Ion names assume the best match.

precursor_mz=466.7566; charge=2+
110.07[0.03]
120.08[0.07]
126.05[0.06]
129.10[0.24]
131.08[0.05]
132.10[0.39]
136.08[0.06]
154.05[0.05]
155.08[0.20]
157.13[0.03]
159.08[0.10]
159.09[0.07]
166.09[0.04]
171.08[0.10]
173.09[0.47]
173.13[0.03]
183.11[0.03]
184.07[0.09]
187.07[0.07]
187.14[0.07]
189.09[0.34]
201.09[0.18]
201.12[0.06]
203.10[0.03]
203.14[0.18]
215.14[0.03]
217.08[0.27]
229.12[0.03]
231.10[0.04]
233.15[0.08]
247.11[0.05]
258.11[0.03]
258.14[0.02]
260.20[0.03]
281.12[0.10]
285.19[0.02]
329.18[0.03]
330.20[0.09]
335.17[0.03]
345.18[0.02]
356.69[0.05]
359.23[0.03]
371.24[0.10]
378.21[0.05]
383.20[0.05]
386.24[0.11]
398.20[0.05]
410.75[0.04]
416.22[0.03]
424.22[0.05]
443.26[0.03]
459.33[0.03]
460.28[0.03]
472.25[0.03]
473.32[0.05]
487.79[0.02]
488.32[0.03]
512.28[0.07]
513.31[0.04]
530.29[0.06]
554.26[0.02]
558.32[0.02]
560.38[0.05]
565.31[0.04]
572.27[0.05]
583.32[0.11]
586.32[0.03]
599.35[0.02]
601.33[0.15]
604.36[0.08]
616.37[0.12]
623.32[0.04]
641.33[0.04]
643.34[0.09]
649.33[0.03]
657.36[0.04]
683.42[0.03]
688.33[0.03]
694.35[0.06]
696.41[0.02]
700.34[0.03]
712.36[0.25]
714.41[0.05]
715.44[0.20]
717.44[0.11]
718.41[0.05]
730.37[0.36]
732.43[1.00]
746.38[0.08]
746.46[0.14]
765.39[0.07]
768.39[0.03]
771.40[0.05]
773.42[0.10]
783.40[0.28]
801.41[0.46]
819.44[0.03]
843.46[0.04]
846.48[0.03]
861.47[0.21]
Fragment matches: 132.10 is y1+ +L; 203.14 is y2+ +A; 460.28 is y5+ +LGS; 732.43 is y8+ +GKS; 861.47 is y9+ +E; 201.09 is b2+ +AE; 258.11 is b3+ +G; 586.32 is b6+ +KSL; 643.34 is b7+ +G; 730.37 is b8+ +S; 801.41 is b9+ +A; 329.18 is y4-H2O+; 714.41 is y8-H2O+; 843.46 is y9-H2O+; 712.36 is b8-H2O+; 356.69 is b8-H2O++; 783.40 is b9-H2O+; 173.09 is a2+; 558.32 is a6+; 773.42 is a9+; 131.08 is internal SA-CO; 159.08 is internal SA; 173.13 is internal SL-CO; 183.11 is internal SL-H2O; 187.07 is internal EG; 201.12 is internal SL; 258.14 is internal SLG; 345.18 is internal SLGS; 386.24 is internal GKSL
Best match: AEGKSLGSAL
How sure: secure
Modifications: none; Monoisotopic mass: 931.4975 Da; Mass error: +1.3 ppm; Share of listed intensity explained: 50%; Bonds covered: 8 of 9; Protein match: Tripartite motif-containing protein 29 (TRIM29, Q14134); Residues: 51-60; Protein's organism: Homo sapiens; Precursor neutral mass: 931.499 Da; Residues the ladder does not order: K4-S5

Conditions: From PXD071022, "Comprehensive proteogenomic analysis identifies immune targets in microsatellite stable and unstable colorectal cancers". The origin of the sample is Homo sapiens. Sample conditions: material: primary tumor tissue (large intestine); clinical group: colorectal adenocarcinoma; extract: HLA class I peptides (W6/32 immunoprecipitation). The samples were not digested with a protease. Measured on Orbitrap Ascend.